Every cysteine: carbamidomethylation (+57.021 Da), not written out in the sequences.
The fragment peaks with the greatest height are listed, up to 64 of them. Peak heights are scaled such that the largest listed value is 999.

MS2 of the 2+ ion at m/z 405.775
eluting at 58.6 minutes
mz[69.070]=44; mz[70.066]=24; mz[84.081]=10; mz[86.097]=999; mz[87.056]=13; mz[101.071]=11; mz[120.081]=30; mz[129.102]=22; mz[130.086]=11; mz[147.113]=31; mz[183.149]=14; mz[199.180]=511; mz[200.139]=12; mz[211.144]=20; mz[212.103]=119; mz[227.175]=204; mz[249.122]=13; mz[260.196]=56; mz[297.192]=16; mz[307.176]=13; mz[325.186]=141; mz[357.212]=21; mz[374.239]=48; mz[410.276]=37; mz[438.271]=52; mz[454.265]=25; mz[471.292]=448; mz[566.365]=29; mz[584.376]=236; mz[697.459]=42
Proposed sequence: IIIPNIK
ID confidence: 99%
Elemental formula: C39H71N9O9
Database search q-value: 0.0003
Observed mass: 809.535 Da
Peak assignments: {"70.066": "imm(P)", "84.081": "imm(K-NH3)", "86.097": "imm(L/I)", "87.056": "imm(N)", "129.102": "y1-H2O", "130.086": "y1-NH3", "147.113": "y1", "183.149": "IP-CO internal", "199.180": "a2", "211.144": "IP internal", "212.103": "PN internal", "227.175": "b2", "260.196": "y2", "325.186": "IPN internal", "357.212": "y3-NH3", "374.239": "y3", "438.271": "IIPN internal", "454.265": "y4-NH3", "471.292": "y4", "584.376": "y5", "697.459": "y6"}

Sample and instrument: Sample: Segatella baroniae B14. Recorded for this sample: strain: B14; material: cells; medium: M2-B. Peptides were produced with trypsin as the protease. MS instrument: Q Exactive HF | fragmentation: HCD.